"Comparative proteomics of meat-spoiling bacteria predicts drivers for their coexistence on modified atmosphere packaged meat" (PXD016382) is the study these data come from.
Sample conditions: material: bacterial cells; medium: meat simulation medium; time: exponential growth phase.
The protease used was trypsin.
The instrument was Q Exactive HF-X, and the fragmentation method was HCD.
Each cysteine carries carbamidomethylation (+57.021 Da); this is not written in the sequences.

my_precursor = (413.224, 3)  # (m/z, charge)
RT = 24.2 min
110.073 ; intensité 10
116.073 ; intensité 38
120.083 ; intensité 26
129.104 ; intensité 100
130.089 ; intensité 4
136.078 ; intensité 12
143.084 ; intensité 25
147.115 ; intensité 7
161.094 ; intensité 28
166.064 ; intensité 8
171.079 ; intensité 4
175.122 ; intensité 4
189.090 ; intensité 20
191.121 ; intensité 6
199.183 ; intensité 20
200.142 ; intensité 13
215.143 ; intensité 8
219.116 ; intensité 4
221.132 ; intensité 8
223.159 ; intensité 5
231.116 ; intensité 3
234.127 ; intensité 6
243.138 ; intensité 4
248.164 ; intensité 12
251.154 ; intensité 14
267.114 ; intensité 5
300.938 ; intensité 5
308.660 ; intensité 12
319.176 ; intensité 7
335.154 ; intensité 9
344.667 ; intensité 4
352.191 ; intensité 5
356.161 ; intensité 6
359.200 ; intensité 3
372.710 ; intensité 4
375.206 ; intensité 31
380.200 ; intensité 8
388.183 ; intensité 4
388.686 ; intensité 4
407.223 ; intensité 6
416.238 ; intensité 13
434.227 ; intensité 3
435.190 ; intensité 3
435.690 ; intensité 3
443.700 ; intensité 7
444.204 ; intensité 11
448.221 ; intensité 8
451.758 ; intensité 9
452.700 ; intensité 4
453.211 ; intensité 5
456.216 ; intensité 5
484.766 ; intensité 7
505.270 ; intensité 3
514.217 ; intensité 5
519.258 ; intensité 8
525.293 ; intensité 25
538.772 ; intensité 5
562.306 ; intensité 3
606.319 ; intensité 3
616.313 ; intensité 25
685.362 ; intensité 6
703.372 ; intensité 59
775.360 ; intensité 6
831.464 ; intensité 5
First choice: STFAKPTQETK
Posterior probability: 99%
Modifications: none | Formula: C54H88N14O19 | Monoisotopic mass: 1236.6350 Da | Matched intensity: 52% | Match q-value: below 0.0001 | Measured neutral mass: 1236.650 Da
Assignments: y2-NH3++ = 116.073 | Imm-F = 120.083 | y1-H2O = 129.104 | y1-NH3 = 130.089 | y1 = 147.115 | a2 = 161.094 | b2-H2O = 171.079 | b2 = 189.090 | y2 = 248.164 | y6++ = 352.191 | y3-H2O = 359.200 | precursor-H2O+++ = 407.223 | y7++ = 416.238 | y8++ = 451.758 | int PTQE = 456.216 | y4 = 505.270 | y9++ = 525.293 | y5 = 606.319 | y6-H2O = 685.362 | y6 = 703.372 | y7 = 831.464
Probably co-isolated: LHELKPAEGSR, charge 3, m/z 412.90; its peaks: y1 = 175.122 | b2 = 251.154 | y3 = 319.176 | b3 = 380.200 | y4 = 448.221 | y5 = 519.258 | y6 = 616.313